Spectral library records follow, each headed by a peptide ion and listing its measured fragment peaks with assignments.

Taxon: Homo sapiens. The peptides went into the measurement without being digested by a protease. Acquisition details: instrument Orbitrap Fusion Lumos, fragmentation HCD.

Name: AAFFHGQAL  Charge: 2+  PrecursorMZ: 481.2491
110.071 ... 10 H immonium
115.087 ... 25 a2
120.081 ... 48 F immonium
129.102 ... 67
131.081 ... 7
132.102 ... 31 y1
136.076 ... 18
143.082 ... 18 b2
155.081 ... 6
157.097 ... 9
157.133 ... 6
166.086 ... 19
173.092 ... 5
173.129 ... 10
187.107 ... 5
199.180 ... 4
201.087 ... 6
201.123 ... 9
203.139 ... 15 y2
216.097 ... 5
260.197 ... 7
263.109 ... 5
291.620 ... 5
313.122 ... 5
322.153 ... 6
329.146 ... 5
333.105 ... 9
336.256 ... 5
347.122 ... 8
353.182 ... 5
361.136 ... 9
366.183 ... 6 internal AFF
375.152 ... 44
389.168 ... 100
391.184 ... 25
399.204 ... 11
408.187 ... 18
432.203 ... 8 internal FFH
436.182 ... 21
470.215 ... 5 internal FHGQ
485.308 ... 11
498.738 ... 6
506.249 ... 5
525.278 ... 9 y5
574.277 ... 5 b5
587.327 ... 5
617.282 ... 14
631.299 ... 6 b6
646.322 ... 7
648.326 ... 7
672.347 ... 9 y6
688.321 ... 20
690.393 ... 10
751.411 ... 6
759.354 ... 25 b7
761.453 ... 5
802.392 ... 8 y7-NH3
803.479 ... 6
819.418 ... 19 y7
830.387 ... 14 b8
844.439 ... 7
848.492 ... 5
879.395 ... 4
890.456 ... 7 y8
ID confidence: 99%

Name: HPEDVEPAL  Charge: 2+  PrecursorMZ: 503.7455
110.071 ... 2 H immonium
120.081 ... 1
129.102 ... 1
130.050 ... 1
132.102 ... 16 y1
141.102 ... 9 internal PA-CO
166.053 ... 1
169.097 ... 20 internal PA
201.123 ... 1
203.139 ... 4 y2
227.103 ... 2 internal PE
235.119 ... 16 b2
299.062 ... 1
300.192 ... 32 y3
342.130 ... 4 internal PED
346.151 ... 6 b3-H2O
354.153 ... 4 b6++
402.680 ... 2 b7++
413.203 ... 2
441.198 ... 3 internal PEDV
456.791 ... 1
461.178 ... 3 b4-H2O
467.348 ... 1
479.188 ... 5 b4
518.953 ... 2
519.288 ... 2
532.251 ... 2
542.246 ... 2
550.262 ... 3 a5
560.246 ... 5 b5-H2O
570.241 ... 8 internal PEDVE
578.257 ... 18 b5
595.310 ... 4
595.645 ... 3
595.978 ... 2
638.325 ... 3
638.659 ... 2
638.993 ... 1
661.294 ... 6
679.305 ... 6 a6
689.289 ... 37 b6-H2O
707.300 ... 100 b6
733.317 ... 1
738.332 ... 1
829.385 ... 4
839.366 ... 1
847.394 ... 5 a8
857.379 ... 11 b8-H2O
875.390 ... 19 b8
ID confidence: 99%

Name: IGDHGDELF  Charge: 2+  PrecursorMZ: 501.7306
110.071 ... 5 H immonium
120.081 ... 67 F immonium
129.102 ... 16
132.102 ... 11
133.086 ... 3
136.076 ... 10
143.118 ... 6 a2
157.134 ... 4
165.055 ... 4
166.086 ... 80 y1
171.113 ... 16 b2
173.129 ... 8
177.033 ... 5
182.081 ... 8
183.150 ... 7
185.165 ... 4
201.124 ... 5
203.139 ... 6
211.144 ... 4
213.160 ... 4
216.123 ... 3
235.021 ... 4
242.150 ... 11
244.166 ... 3
260.197 ... 19
261.662 ... 3
278.190 ... 3
279.170 ... 6 y2
300.156 ... 3
310.115 ... 3 internal GDH
332.159 ... 5
348.652 ... 6
362.649 ... 3 b7++
366.729 ... 8
378.248 ... 4
395.204 ... 5 a4
396.187 ... 6
396.679 ... 7
405.193 ... 17
423.199 ... 4 b4
439.157 ... 3 internal HGDE
451.783 ... 5
461.116 ... 4
480.220 ... 3 b5
482.163 ... 4
484.302 ... 3
522.315 ... 19
546.303 ... 3
577.236 ... 4 b6-H2O
595.247 ... 18 b6
611.206 ... 14
617.343 ... 3
667.270 ... 3
696.297 ... 16 a7
706.281 ... 14 b7-H2O
724.291 ... 100 b7
732.453 ... 37
760.456 ... 3
803.465 ... 5
809.380 ... 18 a8
819.362 ... 8 b8-H2O
837.374 ... 40 b8
889.372 ... 3 y8
930.556 ... 4
ID confidence: 99%

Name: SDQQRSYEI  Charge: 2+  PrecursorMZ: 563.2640
120.081 ... 22
127.087 ... 9
129.102 ... 28
132.102 ... 32 y1
136.076 ... 47 Y immonium
155.082 ... 8
157.061 ... 12
165.055 ... 18
166.086 ... 21
171.077 ... 11
175.071 ... 17 a2
182.081 ... 74
197.128 ... 19
200.103 ... 9
201.123 ... 10
203.066 ... 20 b2
216.098 ... 37
223.108 ... 16
243.134 ... 49 y2-H2O
265.118 ... 13
269.113 ... 20
276.134 ... 19
277.118 ... 16
283.129 ... 85
293.113 ... 9
294.145 ... 9
317.144 ... 8
326.146 ... 15
331.153 ... 11
369.706 ... 14
378.712 ... 9
409.182 ... 12
410.191 ... 9
410.684 ... 9
411.225 ... 10
419.196 ... 33
427.194 ... 15
453.228 ... 13 y7-H2O++
483.343 ... 14
615.284 ... 19 b5
646.296 ... 12
655.370 ... 14
661.295 ... 18
664.308 ... 8
667.340 ... 22 y5
702.316 ... 23 b6
725.320 ... 14
743.334 ... 12
756.419 ... 12
760.366 ... 36
775.337 ... 11
777.389 ... 9 y6-H2O
792.363 ... 19
795.401 ... 31 y6
807.365 ... 10
824.392 ... 11
825.383 ... 9
831.404 ... 22
837.385 ... 32 a7
865.381 ... 71 b7
906.431 ... 14 y7-NH3
923.460 ... 30 y7
966.425 ... 18 a8
994.422 ... 100 b8
ID confidence: 99%

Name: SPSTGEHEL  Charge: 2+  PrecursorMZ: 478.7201
110.071 ... 12 H immonium
120.081 ... 5
129.102 ... 14
143.082 ... 4
157.097 ... 70 a2
171.076 ... 4
185.092 ... 50 b2
187.072 ... 3 internal GE
197.129 ... 4
202.082 ... 15
243.134 ... 17 y2-H2O
254.113 ... 6 b3-H2O
267.109 ... 9 internal EH
272.124 ... 6 b3
305.135 ... 10
324.130 ... 6 internal GEH
337.150 ... 4
339.645 ... 3 b7-H2O++
348.651 ... 7 b7++
355.161 ... 4 b4-H2O
355.659 ... 5
369.656 ... 21
373.568 ... 3
373.903 ... 4
377.672 ... 4 y7-H2O++
378.661 ... 6
398.203 ... 24 y3
404.166 ... 4 b8-H2O++
413.172 ... 8 b8++
417.193 ... 8
422.176 ... 3
425.178 ... 7 internal TGEH
426.199 ... 7 y8-H2O++
435.204 ... 59 y8++
451.703 ... 8
453.173 ... 9 internal GEHE
469.714 ... 6 precursor-H2O++
484.214 ... 6
494.200 ... 5
496.835 ... 9
511.322 ... 5
512.210 ... 15
527.245 ... 4 y4
542.940 ... 4
543.277 ... 4
554.220 ... 11
559.849 ... 34
584.268 ... 31 y5
609.262 ... 7 internal PSTGEH
613.257 ... 6
623.242 ... 4
639.272 ... 13
641.252 ... 25
659.265 ... 4
667.306 ... 6 y6-H2O
685.315 ... 40 y6
696.294 ... 6 b7
736.327 ... 10
752.358 ... 4
754.337 ... 19 y7-H2O
772.347 ... 100 y7
782.332 ... 4
867.383 ... 4
869.399 ... 7 y8
ID confidence: 99%

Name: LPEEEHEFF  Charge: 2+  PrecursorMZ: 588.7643
110.071 ... 13 H immonium
120.081 ... 100 F immonium
129.102 ... 24
132.102 ... 14
136.076 ... 38
166.086 ... 25 y1
183.149 ... 14 a2
199.108 ... 10
209.092 ... 9
211.144 ... 10 b2
215.103 ... 21
215.139 ... 19
227.103 ... 16
243.134 ... 63
247.129 ... 12
249.098 ... 18
261.126 ... 9
267.108 ... 24
267.149 ... 11
279.137 ... 13
279.170 ... 8
313.154 ... 25 y2
342.202 ... 11
346.197 ... 16
362.154 ... 8
368.170 ... 8 b6++
376.148 ... 54
408.195 ... 14
418.693 ... 8
432.690 ... 19 b7++
435.686 ... 21
442.196 ... 8 y3
449.682 ... 39
457.230 ... 9
460.158 ... 21
485.187 ... 9 internal PEEE
492.223 ... 11
514.225 ... 11
523.225 ... 10
523.720 ... 8
525.195 ... 11 internal EEEH
532.222 ... 91 y8++
539.337 ... 8
561.203 ... 12
570.365 ... 28
579.253 ... 13 y4
622.247 ... 16 internal PEEEH
654.238 ... 13
735.331 ... 14 b6
751.290 ... 47 internal PEEEHE
801.305 ... 11
837.338 ... 16 y6
862.401 ... 8
863.390 ... 9
864.376 ... 18 b7
880.417 ... 30
895.434 ... 16
898.354 ... 25
948.373 ... 10 y7-H2O
966.385 ... 32 y7
1028.507 ... 11
1030.499 ... 8
1058.499 ... 8
1063.436 ... 40 y8
ID confidence: 99%